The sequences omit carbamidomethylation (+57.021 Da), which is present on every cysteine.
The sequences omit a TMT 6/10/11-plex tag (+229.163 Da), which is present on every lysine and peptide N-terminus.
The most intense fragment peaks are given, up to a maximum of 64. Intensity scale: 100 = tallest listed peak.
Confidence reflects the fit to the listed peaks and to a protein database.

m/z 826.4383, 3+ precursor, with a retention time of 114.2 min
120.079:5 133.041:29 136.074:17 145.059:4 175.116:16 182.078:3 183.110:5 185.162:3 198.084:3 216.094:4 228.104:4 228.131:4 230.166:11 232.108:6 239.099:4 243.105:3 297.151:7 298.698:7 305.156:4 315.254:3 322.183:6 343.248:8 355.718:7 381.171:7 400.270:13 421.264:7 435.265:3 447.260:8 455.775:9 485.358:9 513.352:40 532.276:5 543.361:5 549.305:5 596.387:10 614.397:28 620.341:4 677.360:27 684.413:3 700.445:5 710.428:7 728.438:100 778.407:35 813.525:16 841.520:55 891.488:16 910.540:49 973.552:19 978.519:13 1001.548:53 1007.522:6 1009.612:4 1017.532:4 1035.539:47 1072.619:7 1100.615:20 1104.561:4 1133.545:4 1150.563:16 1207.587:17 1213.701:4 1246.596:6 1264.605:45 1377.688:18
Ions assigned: 120.079 [F immonium], 133.041 [C(cam) immonium], 145.059 [internal GS], 175.116 [y1+], 198.084 [internal TN-H2O], 216.094 [internal TN], 228.131 [internal NL], 230.166 [intact tag], 243.105 [internal GAN], 305.156 [y2-NH3+], 315.254 [a1+], 322.183 [y2+], 343.248 [b1+], 400.270 [b2+], 435.265 [y3+], 485.358 [a3+], 513.352 [b3+], 532.276 [y4-NH3+], 549.305 [y4+], 596.387 [b4-H2O+], 614.397 [b4+], 620.341 [y5+], 677.360 [y6+], 700.445 [a5+], 710.428 [b5-H2O+], 728.438 [b5+], 778.407 [y7+], 813.525 [a6+], 841.520 [b6+], 891.488 [y8+], 973.552 [a7+], 978.519 [y9+], 1001.548 [b7+], 1017.532 [y10-H2O+], 1035.539 [y10+], 1072.619 [a8+], 1100.615 [b8+], 1133.545 [y11-NH3+], 1150.563 [y11+], 1207.587 [y12+], 1213.701 [b9+], 1246.596 [y13-H2O+], 1264.605 [y13+], 1377.688 [y14+]
Proposed sequence: LGITNLCVIGGDGSLTGANLFR
Assignment confidence: near certain
Elemental formula: C105[13C]4H182N29[15N]O33S
Theoretical neutral mass: 2476.3311 Da
Error: -15.3 ppm
Explained intensity: 82%
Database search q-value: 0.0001
Neutral mass: 2476.293 Da
Stretches of unproven order: none

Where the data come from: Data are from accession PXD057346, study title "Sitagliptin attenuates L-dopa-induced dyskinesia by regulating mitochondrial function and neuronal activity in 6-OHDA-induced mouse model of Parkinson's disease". Organism: Mus musculus. Peptides were generated by digestion with trypsin. Instrument and fragmentation method: Orbitrap Exploris 240, HCD.